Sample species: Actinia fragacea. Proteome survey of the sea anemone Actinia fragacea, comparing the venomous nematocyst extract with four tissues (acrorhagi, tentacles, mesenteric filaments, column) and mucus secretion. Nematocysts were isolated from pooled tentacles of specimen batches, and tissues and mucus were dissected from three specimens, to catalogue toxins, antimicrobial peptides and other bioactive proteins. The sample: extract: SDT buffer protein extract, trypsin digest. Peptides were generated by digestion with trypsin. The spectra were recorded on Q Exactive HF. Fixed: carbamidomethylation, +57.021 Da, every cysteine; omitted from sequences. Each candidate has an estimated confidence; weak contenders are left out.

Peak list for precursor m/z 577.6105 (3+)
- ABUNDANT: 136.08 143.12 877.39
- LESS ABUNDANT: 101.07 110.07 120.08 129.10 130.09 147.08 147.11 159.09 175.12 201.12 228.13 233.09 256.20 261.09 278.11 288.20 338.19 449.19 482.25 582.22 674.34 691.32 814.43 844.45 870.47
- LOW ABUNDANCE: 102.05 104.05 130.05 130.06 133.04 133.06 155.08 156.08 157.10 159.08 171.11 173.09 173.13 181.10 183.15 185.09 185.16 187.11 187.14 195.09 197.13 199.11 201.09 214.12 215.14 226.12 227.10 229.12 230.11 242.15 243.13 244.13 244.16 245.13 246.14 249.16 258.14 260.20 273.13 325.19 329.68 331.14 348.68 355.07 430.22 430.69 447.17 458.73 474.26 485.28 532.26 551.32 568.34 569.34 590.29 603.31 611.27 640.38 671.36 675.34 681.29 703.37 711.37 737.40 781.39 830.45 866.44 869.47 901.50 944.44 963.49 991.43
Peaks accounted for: 147.11 is y1; 551.32 is y4; 737.40 is y5; 866.44 is y6; 963.49 is y7; 482.25 is y7++; 195.09 is b2; 582.22 is b6; 681.29 is b7; 129.10 is y1-H2O; 130.09 is y1-NH3; 258.14 is y2-NH3; 226.12 is int. GVS-H2O; 244.13 is int. GVS; 101.07 is immonium Q; 102.05 is immonium E; 110.07 is immonium H; 136.08 is immonium Y; 159.09 is immonium W
Sequence: GHDNTGVSPEWYLQK
Match probability: 0.98
Mods: none
Elemental formula: C77H111N21O25
Calculated mass: 1729.8060 Da
Precursor mass error: +2.1 ppm
Bonds covered: 8 of 14
Protein: Lipoxygenase homology domain-containing protein 1-like (LOC116308302, A0A6P8J4E4)
Observed mass: 1729.810 Da